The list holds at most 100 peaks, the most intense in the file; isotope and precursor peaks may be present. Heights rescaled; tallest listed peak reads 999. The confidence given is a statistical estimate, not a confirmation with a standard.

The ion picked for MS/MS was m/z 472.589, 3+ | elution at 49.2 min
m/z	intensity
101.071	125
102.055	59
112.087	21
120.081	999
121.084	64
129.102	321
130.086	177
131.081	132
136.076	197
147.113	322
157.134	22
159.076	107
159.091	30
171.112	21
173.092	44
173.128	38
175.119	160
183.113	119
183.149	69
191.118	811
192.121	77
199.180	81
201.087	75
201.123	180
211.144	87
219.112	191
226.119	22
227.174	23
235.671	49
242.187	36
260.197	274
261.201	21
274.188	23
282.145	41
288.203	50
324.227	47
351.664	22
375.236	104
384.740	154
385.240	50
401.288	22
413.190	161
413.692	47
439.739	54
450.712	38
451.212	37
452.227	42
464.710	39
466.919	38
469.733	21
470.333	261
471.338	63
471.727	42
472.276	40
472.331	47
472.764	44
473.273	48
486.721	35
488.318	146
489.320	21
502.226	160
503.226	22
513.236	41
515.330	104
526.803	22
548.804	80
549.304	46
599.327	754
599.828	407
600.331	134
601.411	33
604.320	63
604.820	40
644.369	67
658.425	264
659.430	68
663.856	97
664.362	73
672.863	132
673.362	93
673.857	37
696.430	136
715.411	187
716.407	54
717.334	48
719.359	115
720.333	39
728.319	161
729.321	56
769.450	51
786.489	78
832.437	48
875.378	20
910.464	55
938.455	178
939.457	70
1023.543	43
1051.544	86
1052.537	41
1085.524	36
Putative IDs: {"AFTERDPEPIIK": "possible, 50%", "AFTERDPEPILK": "possible, 50%"}
Leucine and isoleucine cannot be told apart here.
Fragment annotation (best match):
- y_1+, 147.11
- y_2+, 260.20
- y_4+, 470.33
- y_4++, 235.67
- y_6+, 696.43
- y_9++, 548.80
- y_10++, 599.33
- y_11++, 672.86
- b_2+, 219.11
- b_6+, 720.33
- y_1-H2O+, 129.10
- y_1-NH3+, 130.09
- y_2-H2O+, 242.19
- y_11-H2O++, 663.86
- b_6-H2O++, 351.66
- b_8-H2O++, 464.71
- b_9-H2O++, 513.24
- a_2+, 191.12
- precursor-NH3+++, 466.92
- int(PI-CO), 183.15
- int(II-CO), 199.18
- int(PI), 211.14
- int(II), 227.17
- int(PII), 324.23
- int(TERD), 502.23
- imm(E), 102.06
- imm(R-NH3), 112.09
- imm(F), 120.08
- imm(F) M+1, 121.08
- a_2+ M+1, 192.12
- y_2+ M+1, 261.20
- y_4+ M+1, 471.34
- int(TERD) M+1, 503.23
- y_9++ M+1, 549.30
- y_10++ M+1, 599.83
- y_10++ M+2, 600.33
- y_11-H2O++ M+1, 664.36
- y_11++ M+1, 673.36
- y_11++ M+2, 673.86
Apparently also in the isolation window: SAQGILTVR [z=2] - b_2+ 159.08, y_1+ 175.12, y_2+ 274.19, y_3+ 375.24, y_4+ 488.32, y_6+ 658.43, y_7+ 786.49

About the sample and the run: Digestion protease: trypsin.